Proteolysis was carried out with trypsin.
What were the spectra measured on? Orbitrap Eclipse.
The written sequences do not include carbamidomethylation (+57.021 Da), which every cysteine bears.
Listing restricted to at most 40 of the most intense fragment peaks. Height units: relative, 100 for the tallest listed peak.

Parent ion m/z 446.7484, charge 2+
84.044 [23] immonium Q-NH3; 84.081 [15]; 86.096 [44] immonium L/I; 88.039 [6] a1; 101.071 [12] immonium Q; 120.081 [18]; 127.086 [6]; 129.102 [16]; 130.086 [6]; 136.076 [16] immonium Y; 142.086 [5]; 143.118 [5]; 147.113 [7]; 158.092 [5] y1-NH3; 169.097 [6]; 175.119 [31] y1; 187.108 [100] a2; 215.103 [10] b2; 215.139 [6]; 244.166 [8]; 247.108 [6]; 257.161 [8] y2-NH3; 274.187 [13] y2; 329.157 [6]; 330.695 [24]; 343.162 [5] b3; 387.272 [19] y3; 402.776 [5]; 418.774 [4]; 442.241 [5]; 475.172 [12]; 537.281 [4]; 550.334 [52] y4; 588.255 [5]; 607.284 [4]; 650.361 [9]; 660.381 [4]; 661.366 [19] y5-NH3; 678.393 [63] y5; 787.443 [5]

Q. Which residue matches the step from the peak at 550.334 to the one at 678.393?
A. The gap amounts to 128.059; the matching residue is glutamine (Q) at residue mass 128.059.

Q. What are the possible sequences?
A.
1. DVQYIVR - very strong

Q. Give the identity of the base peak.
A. m/z 187.108: a2, the first 2 residues (DV), charge 1+, minus CO.

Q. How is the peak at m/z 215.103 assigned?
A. At m/z 215.103 the ion is b2, which denotes the first 2 residues (DV), charge 1+.